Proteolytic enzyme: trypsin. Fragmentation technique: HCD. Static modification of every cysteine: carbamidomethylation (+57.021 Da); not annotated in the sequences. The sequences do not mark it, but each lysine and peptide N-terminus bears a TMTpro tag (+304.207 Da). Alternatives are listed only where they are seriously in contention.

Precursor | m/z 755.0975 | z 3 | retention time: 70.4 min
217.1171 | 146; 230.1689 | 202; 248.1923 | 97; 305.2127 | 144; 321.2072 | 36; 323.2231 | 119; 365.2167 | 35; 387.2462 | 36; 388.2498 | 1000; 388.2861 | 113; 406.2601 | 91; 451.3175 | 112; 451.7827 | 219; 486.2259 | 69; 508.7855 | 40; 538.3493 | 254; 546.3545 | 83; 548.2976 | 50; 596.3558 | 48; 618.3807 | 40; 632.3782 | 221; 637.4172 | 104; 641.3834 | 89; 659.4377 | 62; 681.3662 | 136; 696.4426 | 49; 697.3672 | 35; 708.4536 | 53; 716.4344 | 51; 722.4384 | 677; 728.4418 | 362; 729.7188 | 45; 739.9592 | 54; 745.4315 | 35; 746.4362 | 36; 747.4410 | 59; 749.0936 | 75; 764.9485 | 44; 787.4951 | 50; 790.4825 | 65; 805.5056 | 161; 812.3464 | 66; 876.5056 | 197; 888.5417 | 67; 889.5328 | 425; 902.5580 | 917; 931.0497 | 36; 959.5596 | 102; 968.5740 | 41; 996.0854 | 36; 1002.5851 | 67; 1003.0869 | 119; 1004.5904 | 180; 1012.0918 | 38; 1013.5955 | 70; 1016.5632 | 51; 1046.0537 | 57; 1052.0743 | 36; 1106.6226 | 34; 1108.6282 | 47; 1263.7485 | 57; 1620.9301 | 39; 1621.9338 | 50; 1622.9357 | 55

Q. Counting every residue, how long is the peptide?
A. A total of 13 residues.

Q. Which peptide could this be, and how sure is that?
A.
#1 T[Phospho]PTTSGKPPAVSK [0.98]

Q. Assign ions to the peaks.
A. 451.3175 y1 +K | 538.3493 y2 +S | 637.4172 y3 +V | 708.4536 y4 +A | 805.5056 y5 +P | 902.5580 y6 +P | 451.7827 y6++ | 696.4426 y8++ +GK | 739.9592 y9++ +S | 790.4825 y10++ +T | 889.5328 y12++ +PT | 486.2259 b1 +T[Phospho] | 681.3662 b7++ | 787.4951 y5-H2O | 1263.7485 b7-H3PO4 | 632.3782 b7-H3PO4++ | 764.9485 b10-H3PO4++ | 722.4384 p-H3PO4+++ | 749.0936 p-H2O+++ | 365.2167 int PPAV | 876.5056 int PTTSGK | 305.2127 intact tag

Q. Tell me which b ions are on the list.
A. b1 and b7.

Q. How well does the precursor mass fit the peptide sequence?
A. The error is -4.4 ppm, given a calculated m/z of 755.1008.